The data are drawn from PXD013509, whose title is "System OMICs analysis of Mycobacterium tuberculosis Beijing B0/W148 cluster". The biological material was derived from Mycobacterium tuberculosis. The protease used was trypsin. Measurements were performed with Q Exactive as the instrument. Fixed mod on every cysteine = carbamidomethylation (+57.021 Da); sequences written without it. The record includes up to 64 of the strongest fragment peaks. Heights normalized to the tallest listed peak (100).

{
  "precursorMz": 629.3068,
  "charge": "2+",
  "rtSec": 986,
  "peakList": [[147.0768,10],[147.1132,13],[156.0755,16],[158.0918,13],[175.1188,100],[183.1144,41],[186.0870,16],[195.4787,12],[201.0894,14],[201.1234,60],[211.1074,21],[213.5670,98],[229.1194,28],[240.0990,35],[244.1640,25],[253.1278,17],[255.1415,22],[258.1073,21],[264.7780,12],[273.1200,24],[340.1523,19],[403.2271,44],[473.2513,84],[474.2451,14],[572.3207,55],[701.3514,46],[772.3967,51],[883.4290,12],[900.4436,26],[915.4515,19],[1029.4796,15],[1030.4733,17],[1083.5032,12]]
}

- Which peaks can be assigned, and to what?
  175.1188 y1 +R
473.2513 y5
572.3207 y6 +V
701.3514 y7 +E
772.3967 y8 +A
900.4436 y9 +Q
1029.4796 y10 +E
229.1194 b2 +EV
1083.5032 b11
158.0918 y1-NH3
255.1415 y2-NH3
883.4290 y9-NH3
211.1074 b2-H2O
340.1523 b3-H2O
201.1234 a2
201.0894 int AE
240.0990 int EQ-H2O
258.1073 int EQ

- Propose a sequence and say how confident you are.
  - EVEQAEVGGSPR	99%

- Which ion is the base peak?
  At m/z 175.1188 the ion is y1, which denotes the last residue (R), charge 1+.

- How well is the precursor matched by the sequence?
  Taking 629.3071 as the calculated m/z, the error equals -0.5 ppm.

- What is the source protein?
  Glutathione-regulated potassium-efflux system protein KefC (kefC, A0A0E9ABE6), residues 304 to 315.